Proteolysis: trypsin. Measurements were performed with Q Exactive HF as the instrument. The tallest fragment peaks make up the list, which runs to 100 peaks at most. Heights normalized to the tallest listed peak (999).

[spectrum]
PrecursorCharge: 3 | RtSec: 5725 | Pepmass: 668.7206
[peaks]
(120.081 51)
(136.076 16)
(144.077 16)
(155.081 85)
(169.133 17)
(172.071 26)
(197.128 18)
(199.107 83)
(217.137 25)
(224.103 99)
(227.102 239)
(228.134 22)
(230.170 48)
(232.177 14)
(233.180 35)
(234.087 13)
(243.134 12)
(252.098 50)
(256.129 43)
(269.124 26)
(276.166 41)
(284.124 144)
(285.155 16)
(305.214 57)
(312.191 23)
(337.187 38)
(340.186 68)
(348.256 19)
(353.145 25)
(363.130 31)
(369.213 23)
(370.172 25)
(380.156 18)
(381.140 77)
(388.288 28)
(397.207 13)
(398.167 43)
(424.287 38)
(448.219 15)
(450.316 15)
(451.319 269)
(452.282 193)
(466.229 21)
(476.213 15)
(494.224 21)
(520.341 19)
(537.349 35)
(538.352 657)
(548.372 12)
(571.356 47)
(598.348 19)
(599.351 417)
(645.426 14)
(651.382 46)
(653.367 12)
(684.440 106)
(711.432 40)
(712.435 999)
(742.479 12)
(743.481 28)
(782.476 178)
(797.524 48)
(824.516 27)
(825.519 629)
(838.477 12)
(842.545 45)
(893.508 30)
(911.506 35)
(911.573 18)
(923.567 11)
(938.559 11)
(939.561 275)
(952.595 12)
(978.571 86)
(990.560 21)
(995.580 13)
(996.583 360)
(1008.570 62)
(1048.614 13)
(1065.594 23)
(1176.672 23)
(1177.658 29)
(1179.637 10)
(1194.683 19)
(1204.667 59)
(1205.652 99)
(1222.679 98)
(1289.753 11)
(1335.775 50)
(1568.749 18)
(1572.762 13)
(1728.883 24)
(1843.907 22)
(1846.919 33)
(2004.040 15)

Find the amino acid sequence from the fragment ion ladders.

The neutral mass calculated from the precursor m/z 668.7206 and charge 3+ is 2003.140 Da.

y-ion series, C-terminus onward, starting at 19.018 (water plus a proton):
y1 451.319: +432.301 = K(+304.21)
y2 538.352: +87.033 = S
y4 782.476: +244.124 = a mass that would fit F + P, or L/I + M
y6 1008.570: +226.094 = a mass that would fit E + P
y7 1065.594: +57.024 = G
y8 1179.637: +114.043 = N
Intact peptide (MH+) less the final y ion: 824.51 = residues left unassigned

The b ions, taken from the N-terminus, build up from a proton (1.007):
b1 452.282: +451.275 = F with the terminal +304.21
b2 599.351: +147.069 = F
b3 712.435: +113.084 = L/I
b4 825.519: +113.084 = L/I
b5 939.561: +114.042 = N
b6 996.583: +57.022 = G
b8 1222.679: +226.096 = a mass that would fit E + P

The steps fix [TMTpro]-FFLLNG[gap 226.096][gap 244.124]SK[TMTpro], where a mass stands for residues that they leave open. Each L may be isoleucine.

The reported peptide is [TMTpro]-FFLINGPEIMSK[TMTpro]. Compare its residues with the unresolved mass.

The gap of 226.096 is PE, calculated 226.095.
The gap of 244.124 is IM, calculated 244.125.
Total: 2003.141 Da calculated, 2003.140 Da from the precursor.

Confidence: 99%
Fragment assignments: Imm-F (120.081), int NG-CO (144.077), int GP (155.081), int NG (172.071), int PE-CO (199.107), int PE (227.102), int IN (228.134), int EI (243.134), int NGP (269.124), int GPE (284.124), int ING (285.155), cleaved tag (305.214), int PEI (340.186), int GPEI (397.207), int NGPE (398.167), a1 (424.287), y1 (451.319), b1 (452.282), y2-H2O (520.341), y2 (538.352), a2 (571.356), b2 (599.351), y3-H2O (651.382), a3 (684.440), b3 (712.435), y4 (782.476), a4 (797.524), b4 (825.519), y5-H2O (893.508), a5 (911.573), b5 (939.561), b6-H2O (978.571), y6-H2O (990.560), b6 (996.583), y6 (1008.570), y7 (1065.594), y8 (1179.637), a8 (1194.683), b8-H2O (1204.667), b8-NH3 (1205.652), b8 (1222.679)